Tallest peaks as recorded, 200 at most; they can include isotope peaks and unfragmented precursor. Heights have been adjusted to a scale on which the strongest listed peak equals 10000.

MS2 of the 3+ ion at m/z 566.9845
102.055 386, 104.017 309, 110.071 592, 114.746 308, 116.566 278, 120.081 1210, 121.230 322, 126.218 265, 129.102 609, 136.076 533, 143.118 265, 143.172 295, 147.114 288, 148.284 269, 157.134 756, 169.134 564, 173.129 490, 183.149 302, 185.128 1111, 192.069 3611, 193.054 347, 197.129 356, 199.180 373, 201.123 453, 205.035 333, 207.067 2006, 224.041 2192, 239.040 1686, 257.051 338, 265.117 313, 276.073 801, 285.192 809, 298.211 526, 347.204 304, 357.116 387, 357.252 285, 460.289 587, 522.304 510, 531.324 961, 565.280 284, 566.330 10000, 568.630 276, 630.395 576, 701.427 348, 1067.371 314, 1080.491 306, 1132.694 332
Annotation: 185.128 = b2+; 531.324 = y5+; 157.134 = a2+; 460.289 = y4+; 630.395 = y6+; 298.211 = b3+; 102.055 = immonium E; 701.427 = y7+; 347.204 = y3+
Best candidate: ALIVTADANEAVALSAR[+14.0157]
Probability: 40%
Other contenders: none close
Precursor neutral mass: 1697.932 Da

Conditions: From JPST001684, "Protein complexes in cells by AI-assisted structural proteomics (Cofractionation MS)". Source organism: Bacillus subtilis subsp. subtilis str. 168. Digestion protease: trypsin. The peptides were measured on Q Exactive.